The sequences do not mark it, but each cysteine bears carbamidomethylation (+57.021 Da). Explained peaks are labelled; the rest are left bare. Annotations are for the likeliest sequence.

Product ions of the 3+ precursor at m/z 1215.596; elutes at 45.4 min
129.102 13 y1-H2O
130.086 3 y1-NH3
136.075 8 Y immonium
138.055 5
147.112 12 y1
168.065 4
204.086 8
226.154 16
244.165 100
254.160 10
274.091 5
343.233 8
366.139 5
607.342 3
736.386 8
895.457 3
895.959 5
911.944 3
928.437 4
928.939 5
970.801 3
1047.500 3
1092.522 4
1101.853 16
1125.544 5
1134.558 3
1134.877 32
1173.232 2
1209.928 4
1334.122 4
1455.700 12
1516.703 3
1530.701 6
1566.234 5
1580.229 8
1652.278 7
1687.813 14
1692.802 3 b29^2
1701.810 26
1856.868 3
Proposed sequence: LEMDQAEETQVGRFLELHM(ox)YMTSALSKNDIK selected as M+1
Reliability: 0.15
Next best: GEMGPVGPAGNP(ox)GAKGERGSSGLDGKPGYPGEPGLN(-nh3)GPK (0.05); GEMGPVGPAGNPGAKGERGSSGLDGKPGYP(ox)GEPGLN(-nh3)GPK (0.05); GEMGPVGPAGNPGAKGERGSSGLDGKPGYPGEP(ox)GLN(-nh3)GPK (0.05)
Measured neutral mass: 3643.766 Da (M+1 peak)

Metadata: Protein cleavage by trypsin. Instrument | Q Exactive HF-X.